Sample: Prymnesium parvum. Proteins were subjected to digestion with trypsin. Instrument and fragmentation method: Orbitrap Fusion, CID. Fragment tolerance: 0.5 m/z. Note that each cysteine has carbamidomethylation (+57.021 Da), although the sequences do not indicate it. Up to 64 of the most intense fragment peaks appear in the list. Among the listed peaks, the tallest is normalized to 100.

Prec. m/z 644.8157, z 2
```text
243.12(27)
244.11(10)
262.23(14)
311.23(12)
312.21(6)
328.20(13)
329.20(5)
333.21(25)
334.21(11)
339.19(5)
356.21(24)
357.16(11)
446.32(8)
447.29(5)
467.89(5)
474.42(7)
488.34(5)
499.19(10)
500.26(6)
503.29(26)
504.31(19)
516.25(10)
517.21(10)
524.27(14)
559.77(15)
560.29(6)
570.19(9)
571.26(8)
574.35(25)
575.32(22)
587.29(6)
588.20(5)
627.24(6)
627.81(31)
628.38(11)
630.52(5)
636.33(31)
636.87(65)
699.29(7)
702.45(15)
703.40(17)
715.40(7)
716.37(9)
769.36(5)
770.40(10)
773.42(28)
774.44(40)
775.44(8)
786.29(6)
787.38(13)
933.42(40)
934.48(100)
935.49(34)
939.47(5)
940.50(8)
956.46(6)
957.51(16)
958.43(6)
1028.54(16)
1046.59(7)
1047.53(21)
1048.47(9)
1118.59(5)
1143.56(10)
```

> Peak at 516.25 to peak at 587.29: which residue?
The observed gap, 71.04, agrees with the residue mass of alanine (A), 71.04.

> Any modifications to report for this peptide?
None.

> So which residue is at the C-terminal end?
The residue is lysine (K).

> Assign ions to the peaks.
262.23: y2 +DK
333.21: y3 +A
446.32: y4 +L
503.29: y5 +G
574.35: y6 +A
702.45: y7 +Q
773.42: y8 +A
933.42: y9 +C
1046.59: y10 +L
559.77: y11^2 +A
243.12: b3 +GNA
356.21: b4 +L
516.25: b5 +C
587.29: b6 +A
715.40: b7 +Q
786.29: b8 +A
956.46: b10 +GL
1028.54: y10-18
339.19: b4-17
499.19: b5-17
570.19: b6-17
769.36: b8-17
939.47: b10-17
328.20: a4
488.34: a5

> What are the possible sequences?
* GNALCAQAGLADK, 0.99

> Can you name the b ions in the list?
b3, b4, b5, b6, b7, b8 and b10.

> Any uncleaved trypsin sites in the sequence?
None.

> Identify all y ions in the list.
y2, y3, y4, y5, y6, y7, y8, y9, y10 and y11.

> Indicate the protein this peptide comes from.
Methyltransferase (AB1Y20_017901, A0AB34JLY3), residues 147 to 159.